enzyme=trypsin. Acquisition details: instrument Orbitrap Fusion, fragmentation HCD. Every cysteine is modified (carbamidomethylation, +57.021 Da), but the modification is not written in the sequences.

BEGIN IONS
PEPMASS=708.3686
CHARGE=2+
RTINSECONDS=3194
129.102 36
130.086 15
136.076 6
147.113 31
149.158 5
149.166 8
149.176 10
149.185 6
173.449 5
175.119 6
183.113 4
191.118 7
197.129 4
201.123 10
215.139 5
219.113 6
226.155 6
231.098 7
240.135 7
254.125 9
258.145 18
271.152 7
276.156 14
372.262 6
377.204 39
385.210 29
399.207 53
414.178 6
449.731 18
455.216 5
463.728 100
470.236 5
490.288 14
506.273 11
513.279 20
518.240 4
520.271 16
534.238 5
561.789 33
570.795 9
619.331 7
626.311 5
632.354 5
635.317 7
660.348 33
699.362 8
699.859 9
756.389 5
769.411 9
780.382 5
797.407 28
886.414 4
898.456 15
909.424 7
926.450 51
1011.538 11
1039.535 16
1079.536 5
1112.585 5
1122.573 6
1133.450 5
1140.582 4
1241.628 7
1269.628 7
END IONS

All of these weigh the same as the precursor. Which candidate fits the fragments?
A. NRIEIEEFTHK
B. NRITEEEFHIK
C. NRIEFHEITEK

NRIEFHEITEK, labeled C. b and y ions matched in the spectrum: 5 for A, 4 for B and 19 for C.

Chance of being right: 99%
Peak labels:
129.102	y1-H2O
130.086	y1-NH3
147.113	y1
197.129	int IT-H2O
215.139	int IT
231.098	int TE
254.125	b2-NH3
258.145	y2-H2O
271.152	b2
276.156	y2
377.204	y3
399.207	b6++
414.178	int EFH
455.216	b7-NH3++
463.728	b7++
490.288	y4
513.279	b4
520.271	b8++
561.789	b9-H2O++
570.795	b9++
619.331	y5
626.311	b10-H2O++
632.354	a5
635.317	b10++
660.348	b5
699.362	prec-H2O++
699.859	prec-NH3++
756.389	y6
769.411	a6
780.382	b6-NH3
797.407	b6
898.456	a7
909.424	b7-NH3
926.450	b7
1011.538	a8
1039.535	b8
1112.585	a9
1122.573	b9-H2O
1140.582	b9
1241.628	a10
1269.628	b10